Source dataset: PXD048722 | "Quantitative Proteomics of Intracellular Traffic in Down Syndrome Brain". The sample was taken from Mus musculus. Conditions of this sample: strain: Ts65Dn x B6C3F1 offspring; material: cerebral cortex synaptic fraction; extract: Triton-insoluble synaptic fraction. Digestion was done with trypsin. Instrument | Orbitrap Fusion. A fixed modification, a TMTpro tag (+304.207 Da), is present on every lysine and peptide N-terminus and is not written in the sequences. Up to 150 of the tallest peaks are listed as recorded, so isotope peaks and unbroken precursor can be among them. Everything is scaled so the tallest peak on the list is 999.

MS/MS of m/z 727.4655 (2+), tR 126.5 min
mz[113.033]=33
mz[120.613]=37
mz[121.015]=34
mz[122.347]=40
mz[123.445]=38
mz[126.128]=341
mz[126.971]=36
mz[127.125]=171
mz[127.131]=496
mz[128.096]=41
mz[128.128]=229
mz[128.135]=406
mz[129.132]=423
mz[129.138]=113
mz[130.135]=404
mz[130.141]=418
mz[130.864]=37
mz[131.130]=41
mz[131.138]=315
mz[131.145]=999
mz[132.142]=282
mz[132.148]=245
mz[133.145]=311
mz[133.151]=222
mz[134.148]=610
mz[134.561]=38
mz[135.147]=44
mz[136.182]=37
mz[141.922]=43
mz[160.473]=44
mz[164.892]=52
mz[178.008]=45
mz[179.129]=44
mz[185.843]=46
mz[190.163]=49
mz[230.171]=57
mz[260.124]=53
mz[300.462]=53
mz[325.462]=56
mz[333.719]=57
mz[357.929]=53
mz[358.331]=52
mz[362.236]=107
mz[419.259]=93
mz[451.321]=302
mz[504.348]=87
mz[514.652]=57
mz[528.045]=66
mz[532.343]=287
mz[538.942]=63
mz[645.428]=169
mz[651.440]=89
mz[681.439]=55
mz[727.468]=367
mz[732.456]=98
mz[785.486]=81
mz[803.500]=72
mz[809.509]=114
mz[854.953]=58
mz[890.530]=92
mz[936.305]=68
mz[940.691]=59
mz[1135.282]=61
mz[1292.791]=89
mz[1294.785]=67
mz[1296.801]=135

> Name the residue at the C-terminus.
Lysine (K)

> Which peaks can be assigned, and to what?
451.321 y1 | 651.440 y3 | 809.509 y5 | 362.236 b1 | 419.259 b2 | 532.343 b3 | 645.428 b4 | 732.456 b5 | 803.500 b6 | 890.530 b7 | 785.486 b6-H2O | 504.348 a3 | 727.468 parent++ | 126.128 reporter ion | 127.125 reporter ion | 127.131 reporter ion | 128.128 reporter ion | 128.135 reporter ion | 129.132 reporter ion | 129.138 reporter ion | 130.135 reporter ion | 130.141 reporter ion | 131.130 reporter ion | 131.138 reporter ion | 131.145 reporter ion | 132.142 reporter ion | 132.148 reporter ion | 133.145 reporter ion | 133.151 reporter ion | 134.148 reporter ion | 135.147 reporter ion

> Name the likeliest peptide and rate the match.
GGLISASIK (0.99)

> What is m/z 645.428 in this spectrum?
The m/z 645.428 peak is b4, meaning the first 4 residues (GGLI), charge 1+.

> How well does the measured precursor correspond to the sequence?
The calculated m/z comes out at 727.4653, for an error of +0.2 ppm.

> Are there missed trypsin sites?
Zero missed sites.